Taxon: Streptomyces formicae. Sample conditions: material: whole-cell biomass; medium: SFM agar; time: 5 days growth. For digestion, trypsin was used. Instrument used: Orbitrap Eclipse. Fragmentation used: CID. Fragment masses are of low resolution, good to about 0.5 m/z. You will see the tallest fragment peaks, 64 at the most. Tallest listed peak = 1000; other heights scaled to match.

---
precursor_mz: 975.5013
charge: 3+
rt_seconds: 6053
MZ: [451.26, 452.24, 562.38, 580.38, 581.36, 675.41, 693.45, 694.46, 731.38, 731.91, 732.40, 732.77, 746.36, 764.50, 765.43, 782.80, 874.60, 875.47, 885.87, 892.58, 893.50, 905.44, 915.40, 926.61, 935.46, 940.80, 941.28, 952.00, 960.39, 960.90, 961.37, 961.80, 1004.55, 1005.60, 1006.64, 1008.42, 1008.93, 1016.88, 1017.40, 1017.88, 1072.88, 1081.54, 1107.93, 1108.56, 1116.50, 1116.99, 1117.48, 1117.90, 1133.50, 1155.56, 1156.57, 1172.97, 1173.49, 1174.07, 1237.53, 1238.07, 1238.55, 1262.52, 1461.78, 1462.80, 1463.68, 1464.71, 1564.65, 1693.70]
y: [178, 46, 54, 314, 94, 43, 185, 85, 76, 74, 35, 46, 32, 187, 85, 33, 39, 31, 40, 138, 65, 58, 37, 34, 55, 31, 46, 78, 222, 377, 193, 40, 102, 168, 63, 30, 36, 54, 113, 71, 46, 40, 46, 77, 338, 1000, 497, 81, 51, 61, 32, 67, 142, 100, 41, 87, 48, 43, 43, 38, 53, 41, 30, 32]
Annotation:
451.26 y1
580.38 y2
693.45 y3
764.50 y4
892.58 y5
1005.60 y6
905.44 b5
1004.55 b6
1133.50 b7
1262.52 b8
960.39 b14^2
1017.40 b15^2
1116.99 b17^2
1173.49 b18^2
1238.07 b19^2
562.38 y2-H2O
675.41 y3-H2O
874.60 y5-H2O
452.24 y1 M+1
581.36 y2 M+1
694.46 y3 M+1
765.43 y4 M+1
893.50 y5 M+1
1006.64 y6 M+1
Best hit: [TMTpro]-NEDLEVEEDDAENLLQALEK[TMTpro]
Certainty: 0.99
PTMs: a TMTpro tag on the N-terminus and a TMTpro tag on K20
Error: +0.9 ppm
Share of listed intensity explained: 53%
Protein: Polyphosphate kinase (ppk, A0A291QBH5)
Position in protein: 318-337
Measured neutral mass: 2923.482 Da
Residues whose order the peaks leave open: N1-E5, D9-L14